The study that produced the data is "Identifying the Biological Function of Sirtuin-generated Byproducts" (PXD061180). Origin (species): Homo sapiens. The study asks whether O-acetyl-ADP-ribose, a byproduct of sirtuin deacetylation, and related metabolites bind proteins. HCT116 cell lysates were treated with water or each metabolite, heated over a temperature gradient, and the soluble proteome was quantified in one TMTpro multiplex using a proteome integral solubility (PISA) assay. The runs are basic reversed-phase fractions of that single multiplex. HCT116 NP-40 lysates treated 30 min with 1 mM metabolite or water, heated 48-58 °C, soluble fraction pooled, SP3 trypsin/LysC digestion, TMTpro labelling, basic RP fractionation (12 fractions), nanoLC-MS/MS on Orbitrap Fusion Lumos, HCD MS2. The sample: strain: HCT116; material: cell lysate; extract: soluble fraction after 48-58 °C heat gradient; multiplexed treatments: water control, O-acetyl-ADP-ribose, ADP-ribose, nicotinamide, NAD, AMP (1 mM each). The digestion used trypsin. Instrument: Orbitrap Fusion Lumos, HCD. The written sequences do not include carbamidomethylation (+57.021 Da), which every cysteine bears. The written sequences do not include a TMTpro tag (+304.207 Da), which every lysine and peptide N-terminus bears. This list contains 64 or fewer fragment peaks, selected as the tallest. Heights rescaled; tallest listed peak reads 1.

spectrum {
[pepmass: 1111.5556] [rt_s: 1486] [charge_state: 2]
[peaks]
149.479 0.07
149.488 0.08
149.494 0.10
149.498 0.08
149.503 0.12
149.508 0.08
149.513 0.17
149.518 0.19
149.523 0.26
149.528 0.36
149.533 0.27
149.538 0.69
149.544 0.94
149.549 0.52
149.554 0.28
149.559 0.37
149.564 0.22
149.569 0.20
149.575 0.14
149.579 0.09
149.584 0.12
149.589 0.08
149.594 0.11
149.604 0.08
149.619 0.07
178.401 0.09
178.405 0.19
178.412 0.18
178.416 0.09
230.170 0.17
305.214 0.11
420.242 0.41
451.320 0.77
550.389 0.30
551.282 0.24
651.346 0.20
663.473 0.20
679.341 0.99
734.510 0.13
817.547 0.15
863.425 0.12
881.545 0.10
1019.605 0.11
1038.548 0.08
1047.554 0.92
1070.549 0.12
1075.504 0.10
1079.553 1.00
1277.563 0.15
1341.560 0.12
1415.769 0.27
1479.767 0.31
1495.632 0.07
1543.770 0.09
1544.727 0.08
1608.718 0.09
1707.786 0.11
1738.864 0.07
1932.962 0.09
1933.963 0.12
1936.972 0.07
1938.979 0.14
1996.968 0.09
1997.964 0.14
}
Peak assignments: y1 +K (451.32); y2 +V (550.39); y3 +L (663.47); y4 +A (734.51); y5 +M[+15.9949] (881.55); y11 (1543.77); b1 +D (420.24); b2 +M (551.28); b3 +Q (679.34); b5 +PS (863.43); b9 (1341.56); y5-CH4SO (817.55); y7-CH4SO (1019.61); y11-CH4SO (1479.77); y13-CH4SO (1738.86); b7-CH4SO (1075.50); b9-CH4SO (1277.56); b11-CH4SO (1495.63); b12-CH4SO (1608.72); b13-CH4SO (1707.79); a3 (651.35); prec-CH4SO++ (1079.55); intact tag (305.21)
Candidates:
1. DMQPSM[+15.9949]ESDM[+15.9949]ALVK | very strong
PTMs: oxidation on M6 and oxidation on M10; Formula: C80[13C]14H158N18[15N]4O32S3; Calculated mass: 2221.0926 Da; Matched intensity: 41%; Bonds covered: 9 of 13